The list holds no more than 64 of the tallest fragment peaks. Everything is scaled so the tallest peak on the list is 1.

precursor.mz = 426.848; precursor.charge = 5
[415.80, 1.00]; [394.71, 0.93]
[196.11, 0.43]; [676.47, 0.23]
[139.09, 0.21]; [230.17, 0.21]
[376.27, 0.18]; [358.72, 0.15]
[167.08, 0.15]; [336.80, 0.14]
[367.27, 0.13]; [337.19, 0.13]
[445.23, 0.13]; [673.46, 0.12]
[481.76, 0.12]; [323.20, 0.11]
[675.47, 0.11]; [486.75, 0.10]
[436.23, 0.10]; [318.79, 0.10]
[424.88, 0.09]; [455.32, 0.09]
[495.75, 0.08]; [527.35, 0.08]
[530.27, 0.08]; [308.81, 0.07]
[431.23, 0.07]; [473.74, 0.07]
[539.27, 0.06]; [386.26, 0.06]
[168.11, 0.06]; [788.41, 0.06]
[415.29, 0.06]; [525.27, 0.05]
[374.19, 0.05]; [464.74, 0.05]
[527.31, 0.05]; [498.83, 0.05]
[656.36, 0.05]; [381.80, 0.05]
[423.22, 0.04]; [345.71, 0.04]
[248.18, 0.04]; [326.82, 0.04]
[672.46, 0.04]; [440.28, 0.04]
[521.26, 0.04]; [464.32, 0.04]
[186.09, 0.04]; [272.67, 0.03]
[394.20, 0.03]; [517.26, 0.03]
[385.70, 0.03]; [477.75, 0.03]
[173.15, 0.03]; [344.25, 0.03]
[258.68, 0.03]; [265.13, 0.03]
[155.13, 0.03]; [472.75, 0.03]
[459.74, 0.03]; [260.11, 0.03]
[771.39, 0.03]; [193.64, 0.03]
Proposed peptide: [TMT6plex]-RASEDTTSGS[Dehydrated]PPK[TMT6plex]K[TMT6plex]
Estimated confidence: 75%
Lower-ranked matches: [TMT6plex]-RASEDTTS[Dehydrated]GSPPK[TMT6plex]K[TMT6plex] (prob. 5%)
Neutral mass: 2129.204 Da
Peak annotations for the leading candidate: 139.09 = int S[Dehydrated]P-CO; 167.08 = int S[Dehydrated]P; 193.64 = b1++; 230.17 = whole tag; 272.67 = b3++; 337.19 = b4++; 367.27 = y2++; 376.27 = y1+; 385.70 = b5-H2O++; 394.71 = b5++; 415.80 = y3++; 436.23 = b6-H2O++; 440.28 = b2-NH3+; 445.23 = b6++; 455.32 = int PK[TMT6plex]; 464.32 = y4++; 486.75 = b7-H2O++; 495.75 = b7++; 498.83 = y5++; 527.31 = b3-NH3+; 527.35 = y6++; 530.27 = b8-H2O++; 539.27 = b8++; 656.36 = b4-NH3+; 771.39 = b5-NH3+; 788.41 = b5+

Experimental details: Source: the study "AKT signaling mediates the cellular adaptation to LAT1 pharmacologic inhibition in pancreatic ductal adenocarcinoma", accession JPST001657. Species of origin: Homo sapiens. The sample was digested using trypsin. Which instrument? Q Exactive.